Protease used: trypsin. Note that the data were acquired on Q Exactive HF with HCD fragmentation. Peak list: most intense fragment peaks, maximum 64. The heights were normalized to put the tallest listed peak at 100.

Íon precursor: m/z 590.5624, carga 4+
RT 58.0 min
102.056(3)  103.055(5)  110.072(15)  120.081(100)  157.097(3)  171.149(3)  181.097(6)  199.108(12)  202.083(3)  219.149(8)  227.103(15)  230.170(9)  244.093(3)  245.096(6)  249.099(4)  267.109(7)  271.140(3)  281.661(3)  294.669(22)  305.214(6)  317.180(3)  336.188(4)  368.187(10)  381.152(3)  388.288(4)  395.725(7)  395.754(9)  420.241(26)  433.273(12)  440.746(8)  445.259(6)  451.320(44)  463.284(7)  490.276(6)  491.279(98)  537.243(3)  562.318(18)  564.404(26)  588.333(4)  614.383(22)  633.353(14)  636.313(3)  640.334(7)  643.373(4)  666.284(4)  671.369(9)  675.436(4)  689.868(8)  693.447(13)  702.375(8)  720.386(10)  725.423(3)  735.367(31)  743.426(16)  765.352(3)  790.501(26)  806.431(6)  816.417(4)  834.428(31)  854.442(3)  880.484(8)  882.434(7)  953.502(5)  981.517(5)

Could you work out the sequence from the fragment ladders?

Charge 4+ and m/z 590.5624 put the neutral mass of the precursor at 2358.220 Da.

y ladder (C-terminus first), start = water + proton (19.018):
y1 451.320: +432.302 = K(+304.21)
y2 614.383: +163.063 = Y
y3 743.426: +129.043 = E
y4 880.484: +137.058 = H
What is left from the last y ion to MH+: 1478.74 = a gap (residues unknown)

b ions in order from the N-terminus, measured from a proton (1.007):
b1 420.241: +419.234 = D with the terminal +304.21
b2 491.279: +71.038 = A
b3 588.333: +97.054 = P
b4 735.367: +147.034 = M(+15.99)
b5 882.434: +147.067 = F

Between the cleavages of b 882.434 and y 880.484, by the precursor mass: 597.32 = a gap (residues unknown)

Result: [TMTpro]-DAPM[Oxidation]F<597.32>HEYK[TMTpro], incomplete where a mass is shown.

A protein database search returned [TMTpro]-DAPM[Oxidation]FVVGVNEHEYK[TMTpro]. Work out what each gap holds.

VVGVNE accounts for the 597.32 gap (calc. 597.312).
Calculated mass 2358.218 Da; observed 2358.220 Da.

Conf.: 99%
Fragment ions:
  102.056 immonium E
  110.072 immonium H
  120.081 immonium F
  157.097 internal VG
  244.093 internal NE
  245.096 internal PM[Oxidation]
  249.099 internal EH-H2O
  267.109 internal EH
  271.140 internal GVN
  305.214 intact tag
  381.152 internal NEH
  420.241 b1
  440.746 y4(2+)
  451.320 y1
  463.284 a2
  491.279 b2
  588.333 b3
  614.383 y2
  640.334 y8(2+)
  671.369 b4-CH4SO
  689.868 y9(2+)
  735.367 b4
  743.426 y3
  854.442 a5
  880.484 y4
  882.434 b5
Probably mixed in: [TMTpro]-QEASNFPELK[TMTpro] (3+, m/z 591.00): b2 562.318, y2 564.404, b3 633.353, y3 693.447, b4 720.386, y4 790.501, b5 834.428